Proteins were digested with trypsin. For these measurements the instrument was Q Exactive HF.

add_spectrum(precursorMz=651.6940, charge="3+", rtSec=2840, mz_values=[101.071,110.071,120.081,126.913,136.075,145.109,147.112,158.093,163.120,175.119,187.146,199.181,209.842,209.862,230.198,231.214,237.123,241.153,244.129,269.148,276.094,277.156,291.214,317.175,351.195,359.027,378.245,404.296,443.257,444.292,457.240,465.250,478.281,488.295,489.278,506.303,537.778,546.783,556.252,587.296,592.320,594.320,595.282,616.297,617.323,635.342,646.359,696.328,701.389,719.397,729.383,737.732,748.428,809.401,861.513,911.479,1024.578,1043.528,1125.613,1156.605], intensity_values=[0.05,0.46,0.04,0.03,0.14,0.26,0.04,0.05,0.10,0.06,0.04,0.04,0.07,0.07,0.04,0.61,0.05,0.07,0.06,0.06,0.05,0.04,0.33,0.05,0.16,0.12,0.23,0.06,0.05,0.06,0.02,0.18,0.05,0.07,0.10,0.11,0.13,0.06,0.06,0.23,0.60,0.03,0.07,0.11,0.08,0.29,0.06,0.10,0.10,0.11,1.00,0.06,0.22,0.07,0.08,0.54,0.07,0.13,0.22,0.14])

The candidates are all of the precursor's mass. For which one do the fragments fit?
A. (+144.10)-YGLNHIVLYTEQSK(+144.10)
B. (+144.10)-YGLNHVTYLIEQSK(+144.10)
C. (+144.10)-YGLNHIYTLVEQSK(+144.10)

Answer: B, (+144.10)-YGLNHVTYLIEQSK(+144.10).

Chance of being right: 99%
Assigned peaks: 291.214 -> y1 | 378.245 -> y2 | 506.303 -> y3 | 635.342 -> y4 | 748.428 -> y5 | 861.513 -> y6 | 1024.578 -> y7 | 1125.613 -> y8 | 478.281 -> b3 | 592.320 -> b4 | 729.383 -> b5 | 465.250 -> b7++ | 546.783 -> b8++ | 488.295 -> y3-H2O | 489.278 -> y3-NH3 | 911.479 -> b7-H2O | 537.778 -> b8-H2O++ | 594.320 -> b9-H2O++ | 277.156 -> internal YL | 101.071 -> immonium Q | 110.071 -> immonium H | 136.075 -> immonium Y | 145.109 -> intact tag